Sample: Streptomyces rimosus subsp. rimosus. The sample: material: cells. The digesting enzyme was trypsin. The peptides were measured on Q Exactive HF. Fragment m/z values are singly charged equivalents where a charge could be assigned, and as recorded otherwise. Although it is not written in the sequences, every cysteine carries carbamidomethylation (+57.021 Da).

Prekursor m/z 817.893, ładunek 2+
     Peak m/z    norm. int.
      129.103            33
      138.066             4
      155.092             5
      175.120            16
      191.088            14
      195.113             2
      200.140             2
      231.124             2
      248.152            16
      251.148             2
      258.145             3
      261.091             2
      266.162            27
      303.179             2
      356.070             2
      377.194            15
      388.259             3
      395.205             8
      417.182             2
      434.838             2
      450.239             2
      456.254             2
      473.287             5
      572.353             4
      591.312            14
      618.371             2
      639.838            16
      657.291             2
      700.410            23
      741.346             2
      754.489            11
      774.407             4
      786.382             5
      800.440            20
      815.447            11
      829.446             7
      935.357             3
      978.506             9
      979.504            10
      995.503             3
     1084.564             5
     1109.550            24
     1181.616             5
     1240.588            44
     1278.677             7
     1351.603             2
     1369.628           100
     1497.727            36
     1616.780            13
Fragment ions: 175.12 = y1 +R, 473.29 = y4 +AQV, 572.35 = y5 +V, 700.41 = y6 +Q, 815.45 = y7 +D, 978.51 = y8 +Y, 1109.55 = y9 +M, 1240.59 = y10 +M, 1369.63 = y11 +E, 1497.73 = y12 +K, 266.16 = b2 +HK, 395.21 = b3 +E, 657.29 = b5 +MM, 456.25 = y4-NH3, 248.15 = b2-H2O, 377.19 = b3-H2O, 258.15 = KE internal, 261.09 = EM internal, 979.50 = y8 isotope
Best match: HKEMMYDQVAQVR, probability 0.99
Modified residues: none; Theoretical neutral mass: 1633.7705 Da; Taxon: Streptomyces rimosus